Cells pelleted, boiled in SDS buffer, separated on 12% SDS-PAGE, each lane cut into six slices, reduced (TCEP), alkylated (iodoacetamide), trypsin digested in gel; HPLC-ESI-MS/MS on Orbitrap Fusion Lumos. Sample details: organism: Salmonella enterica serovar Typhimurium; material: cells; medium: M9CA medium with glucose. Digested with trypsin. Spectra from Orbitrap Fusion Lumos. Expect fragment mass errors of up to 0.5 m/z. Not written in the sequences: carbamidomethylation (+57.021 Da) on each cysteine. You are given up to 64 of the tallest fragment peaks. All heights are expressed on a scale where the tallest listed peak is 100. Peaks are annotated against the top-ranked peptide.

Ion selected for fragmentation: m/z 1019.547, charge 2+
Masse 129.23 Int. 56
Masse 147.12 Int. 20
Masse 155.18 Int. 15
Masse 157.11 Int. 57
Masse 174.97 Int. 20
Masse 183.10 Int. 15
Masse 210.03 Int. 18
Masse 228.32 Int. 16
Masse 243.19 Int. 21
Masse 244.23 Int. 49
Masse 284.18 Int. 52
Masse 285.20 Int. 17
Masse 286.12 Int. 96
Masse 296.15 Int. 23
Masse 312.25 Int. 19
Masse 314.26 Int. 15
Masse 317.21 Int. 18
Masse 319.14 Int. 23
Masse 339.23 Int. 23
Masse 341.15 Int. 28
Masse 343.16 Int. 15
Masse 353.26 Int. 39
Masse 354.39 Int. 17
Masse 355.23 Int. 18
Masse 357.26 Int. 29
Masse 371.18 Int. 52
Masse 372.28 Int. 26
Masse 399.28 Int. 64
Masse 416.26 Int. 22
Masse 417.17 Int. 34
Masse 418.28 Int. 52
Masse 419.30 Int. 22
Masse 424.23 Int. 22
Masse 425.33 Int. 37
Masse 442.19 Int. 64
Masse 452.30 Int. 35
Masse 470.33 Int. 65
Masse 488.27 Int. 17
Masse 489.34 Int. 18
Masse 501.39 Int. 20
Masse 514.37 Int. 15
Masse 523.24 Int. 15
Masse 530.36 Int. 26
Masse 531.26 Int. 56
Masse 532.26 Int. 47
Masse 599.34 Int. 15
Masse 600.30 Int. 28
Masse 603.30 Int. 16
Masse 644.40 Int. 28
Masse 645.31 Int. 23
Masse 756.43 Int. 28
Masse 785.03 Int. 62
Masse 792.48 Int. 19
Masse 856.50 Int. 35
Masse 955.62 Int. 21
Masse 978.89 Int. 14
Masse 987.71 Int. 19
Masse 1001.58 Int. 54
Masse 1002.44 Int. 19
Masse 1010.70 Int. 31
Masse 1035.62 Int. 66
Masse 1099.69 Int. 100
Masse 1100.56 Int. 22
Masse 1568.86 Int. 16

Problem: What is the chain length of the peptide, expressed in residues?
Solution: Residue count: 20.

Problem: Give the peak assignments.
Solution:
* 129.23 = a2
* 147.12 = y1
* 157.11 = b2
* 244.23 = y2
* 286.12 = b3
* 355.23 = y3-17
* 372.28 = y3
* 399.28 = b4
* 452.30 = b5-18
* 470.33 = b5
* 501.39 = y4
* 600.30 = y5 or y11^2
* 756.43 = y7
* 785.03 = y15^2
* 1010.70 = parent-18^2
* 1099.69 = y10
* 1100.56 = y10 M+1
* 1568.86 = y15

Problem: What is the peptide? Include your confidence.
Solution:
#1 GVELAPGESVPM(+15.99)VGVVEKPK (0.99)

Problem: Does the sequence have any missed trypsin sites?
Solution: None were missed.

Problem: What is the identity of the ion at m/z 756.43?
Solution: For m/z 756.43, the assignment is y7: the last 7 residues (GVVEKPK), charge 1+.

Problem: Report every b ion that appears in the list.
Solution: b2, b3, b4 and b5.

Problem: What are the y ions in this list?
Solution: y1, y2, y3, y4, y7, y10 and y15.